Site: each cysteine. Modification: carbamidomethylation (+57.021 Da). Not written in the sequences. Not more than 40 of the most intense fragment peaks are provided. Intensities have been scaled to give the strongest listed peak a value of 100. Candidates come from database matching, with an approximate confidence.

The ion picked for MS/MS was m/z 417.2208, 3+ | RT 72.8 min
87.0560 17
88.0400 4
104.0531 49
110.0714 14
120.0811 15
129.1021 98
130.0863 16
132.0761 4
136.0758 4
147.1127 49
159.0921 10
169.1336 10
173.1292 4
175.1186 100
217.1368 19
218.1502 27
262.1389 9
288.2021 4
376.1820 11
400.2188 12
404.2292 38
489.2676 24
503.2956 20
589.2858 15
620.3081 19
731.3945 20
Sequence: KTIDTAMLNDK
Certainty: 99%
Chemical formula: C52H92N14O19S | Precursor mass error: +1.7 ppm | Explained intensity: 48% | Backbone bonds with an ion: 5 of 10 | Source protein: Oxidative and nitrosative stress transcriptional dual regulator (oxyR, Q88C74) | Position in protein: 179-189 | Taxon: Pseudomonas putida | Precursor neutral mass: 1248.641 Da
Fragment annotation: 87.0560 is Imm-N, 88.0400 is Imm-D, 104.0531 is Imm-M, 129.1021 is y1-H2O, 130.0863 is y1-NH3, 147.1127 is y1, 262.1389 is y2, 376.1820 is y3, 489.2676 is y4, 620.3081 is y5

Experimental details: The specimen is from Pseudomonas putida KT2440. The sample: strain: PaW85 (KT2440 isogenic); material: whole cells; genotype: truA deletion; medium: M9 glucose + casamino acids; time: mid-log phase. Digestion protease: trypsin. Source instrument: LTQ Orbitrap XL.